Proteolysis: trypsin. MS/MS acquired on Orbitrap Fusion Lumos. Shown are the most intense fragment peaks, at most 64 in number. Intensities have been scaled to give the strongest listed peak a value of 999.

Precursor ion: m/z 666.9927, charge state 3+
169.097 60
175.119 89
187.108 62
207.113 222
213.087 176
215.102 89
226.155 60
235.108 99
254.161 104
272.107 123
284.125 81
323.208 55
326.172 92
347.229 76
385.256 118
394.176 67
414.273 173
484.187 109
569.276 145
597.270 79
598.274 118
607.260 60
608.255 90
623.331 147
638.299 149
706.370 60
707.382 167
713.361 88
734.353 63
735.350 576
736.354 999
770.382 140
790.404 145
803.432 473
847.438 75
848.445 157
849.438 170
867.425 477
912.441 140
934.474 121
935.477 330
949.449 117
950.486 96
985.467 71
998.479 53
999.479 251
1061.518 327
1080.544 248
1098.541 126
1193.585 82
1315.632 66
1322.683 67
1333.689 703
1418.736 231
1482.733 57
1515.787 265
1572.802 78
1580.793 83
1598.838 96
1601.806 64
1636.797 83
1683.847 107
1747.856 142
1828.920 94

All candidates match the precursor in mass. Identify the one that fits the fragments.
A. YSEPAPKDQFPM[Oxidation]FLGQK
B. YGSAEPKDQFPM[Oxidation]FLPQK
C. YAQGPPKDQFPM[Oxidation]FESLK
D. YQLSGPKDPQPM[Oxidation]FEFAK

C; YAQGPPKDQFPM[Oxidation]FESLK. The b and y ions that match come to 0 for A, 0 for B, 9 for C and 0 for D.

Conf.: 99%
Annotation: a2 at 207.113; b2 at 235.108; y3 at 347.229; b6-NH3 at 597.270; y5 at 623.331; y6 at 770.382; y13++ at 790.404; y7-CH4SO at 803.432; y7 at 867.425; b9 at 985.467; y10-CH4SO at 1193.585; y12-CH4SO at 1418.736; y12 at 1482.733; y13-CH4SO at 1515.787; y14-CH4SO at 1572.802; y14 at 1636.797; y15-NH3 at 1747.856